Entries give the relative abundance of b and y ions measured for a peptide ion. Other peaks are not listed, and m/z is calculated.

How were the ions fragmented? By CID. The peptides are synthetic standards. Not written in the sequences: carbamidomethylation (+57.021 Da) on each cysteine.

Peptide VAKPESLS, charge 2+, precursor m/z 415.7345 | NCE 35
171.113: I = 29.0 = b2
198.634: I = 1.0 = b4²⁺
219.134: I = 5.0 = y2
299.208: I = 7.0 = b3
306.166: I = 3.0 = y3
330.682: I = 7.0 = y6²⁺
363.213: I = 89.0 = b7²⁺
366.200: I = 2.0 = y7²⁺
396.261: I = 2.0 = b4
525.303: I = 9.0 = b5
532.261: I = 30.0 = y5
612.335: I = 21.0 = b6
660.356: I = 92.0 = y6
725.419: I = 100.0 = b7
731.393: I = 25.0 = y7

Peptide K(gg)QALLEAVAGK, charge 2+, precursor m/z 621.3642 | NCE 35
204.134: I = 15.0 = y2
223.142: I = 2.0 = y5²⁺
275.171: I = 44.0 = y3
287.663: I = 2.0 = y6²⁺
334.708: I = 1.0 = b5²⁺
344.205: I = 3.0 = y7²⁺
371.204: I = 57.0 = b2
374.240: I = 20.0 = y4
399.229: I = 16.0 = b6²⁺
400.747: I = 13.0 = y8²⁺
434.748: I = 1.0 = b7²⁺
436.266: I = 2.0 = y9²⁺
442.241: I = 38.0 = b3
445.277: I = 35.0 = y5
484.282: I = 9.0 = b8²⁺
500.295: I = 6.0 = y10²⁺
548.311: I = 2.0 = b10²⁺
555.325: I = 32.0 = b4
574.320: I = 42.0 = y6
668.409: I = 22.0 = b5
687.404: I = 44.0 = y7
797.452: I = 13.0 = b6
800.488: I = 49.0 = y8
868.489: I = 9.0 = b7
871.525: I = 100.0 = y9
967.557: I = 20.0 = b8
999.583: I = 6.0 = y10
1038.594: I = 7.0 = b9
1095.616: I = 2.0 = b10

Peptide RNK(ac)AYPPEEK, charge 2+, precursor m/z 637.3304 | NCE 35
276.155: I = 10.0 = y2
338.182: I = 1.0 = b5²⁺
386.709: I = 3.0 = b6²⁺
441.257: I = 2.0 = b3
502.251: I = 9.0 = y4
512.294: I = 9.0 = b4
564.278: I = 1.0 = b9²⁺
599.304: I = 69.0 = y5
675.357: I = 100.0 = b5
762.367: I = 5.0 = y6
772.410: I = 9.0 = b6
833.404: I = 1.0 = y7
998.505: I = 42.0 = b8
1003.509: I = 1.0 = y8
1117.552: I = 1.0 = y9
1127.548: I = 17.0 = b9

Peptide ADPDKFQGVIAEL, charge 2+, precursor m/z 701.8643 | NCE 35
261.145: I = 4.0 = y2
332.182: I = 5.0 = y3
399.151: I = 2.0 = b4
445.266: I = 14.0 = y4
479.735: I = 2.0 = b9²⁺
502.792: I = 1.0 = y9²⁺
527.246: I = 5.0 = b5
536.277: I = 6.0 = b10²⁺
544.334: I = 3.0 = y5
560.306: I = 2.0 = y10²⁺
571.796: I = 8.0 = b11²⁺
601.356: I = 13.0 = y6
608.832: I = 100.0 = y11²⁺
636.317: I = 23.0 = b12²⁺
666.346: I = 4.0 = y12²⁺
674.314: I = 11.0 = b6
729.414: I = 5.0 = y7
802.373: I = 17.0 = b7
859.394: I = 3.0 = b8
876.483: I = 3.0 = y8
958.463: I = 42.0 = b9
1004.578: I = 2.0 = y9
1071.547: I = 26.0 = b10
1142.584: I = 13.0 = b11
1216.657: I = 2.0 = y11

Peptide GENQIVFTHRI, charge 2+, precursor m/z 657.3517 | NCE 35
288.203: I = 10.0 = y2
301.114: I = 4.0 = b3
337.193: I = 2.0 = y5²⁺
386.727: I = 2.0 = y6²⁺
425.262: I = 19.0 = y3
429.173: I = 9.0 = b4
443.269: I = 2.0 = y7²⁺
507.298: I = 10.0 = y8²⁺
513.754: I = 9.0 = b9²⁺
526.310: I = 45.0 = y4
542.257: I = 24.0 = b5
564.320: I = 46.0 = y9²⁺
591.804: I = 41.0 = b10²⁺
628.841: I = 10.0 = y10²⁺
641.325: I = 16.0 = b6
673.378: I = 77.0 = y5
772.446: I = 100.0 = y6
788.394: I = 5.0 = b7
885.531: I = 33.0 = y7
889.441: I = 5.0 = b8
1013.589: I = 7.0 = y8
1026.500: I = 9.0 = b9
1127.632: I = 1.0 = y9